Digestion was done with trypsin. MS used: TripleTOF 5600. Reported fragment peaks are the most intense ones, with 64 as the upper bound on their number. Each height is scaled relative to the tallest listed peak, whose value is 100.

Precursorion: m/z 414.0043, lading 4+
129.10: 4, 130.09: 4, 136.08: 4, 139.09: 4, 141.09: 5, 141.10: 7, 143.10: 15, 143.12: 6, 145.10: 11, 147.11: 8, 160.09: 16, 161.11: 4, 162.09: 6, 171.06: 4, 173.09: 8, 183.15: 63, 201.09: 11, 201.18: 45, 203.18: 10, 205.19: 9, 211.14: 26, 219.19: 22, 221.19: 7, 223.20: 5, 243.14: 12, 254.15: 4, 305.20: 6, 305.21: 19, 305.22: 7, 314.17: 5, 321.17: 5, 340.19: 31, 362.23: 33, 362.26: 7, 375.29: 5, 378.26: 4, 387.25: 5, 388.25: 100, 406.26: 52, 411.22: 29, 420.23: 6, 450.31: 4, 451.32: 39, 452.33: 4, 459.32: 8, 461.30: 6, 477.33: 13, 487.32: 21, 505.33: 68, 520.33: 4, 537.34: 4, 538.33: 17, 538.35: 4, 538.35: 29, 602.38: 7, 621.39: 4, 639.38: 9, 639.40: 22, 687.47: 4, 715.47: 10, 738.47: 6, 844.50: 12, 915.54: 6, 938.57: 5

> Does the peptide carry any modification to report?
Yes, record an iTRAQ 8-plex tag on the N-terminus and an iTRAQ 8-plex tag on K10.

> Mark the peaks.
- 451.32: y(1)
- 538.35: y(2)
- 639.40: y(3)
- 738.47: y(4)
- 406.26: b(1)
- 505.33: b(2)
- 602.38: b(3)
- 715.47: b(4)
- 844.50: b(5)
- 915.54: b(6)
- 520.33: y(2)-H2O
- 621.39: y(3)-H2O
- 487.32: b(2)-H2O
- 378.26: a(1)
- 477.33: a(2)
- 340.19: internal PIE
- 411.22: internal PIEA
- 305.21: intact tag

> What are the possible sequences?
[iTRAQ8plex]-TVPIEAVTSK[iTRAQ8plex], almost certain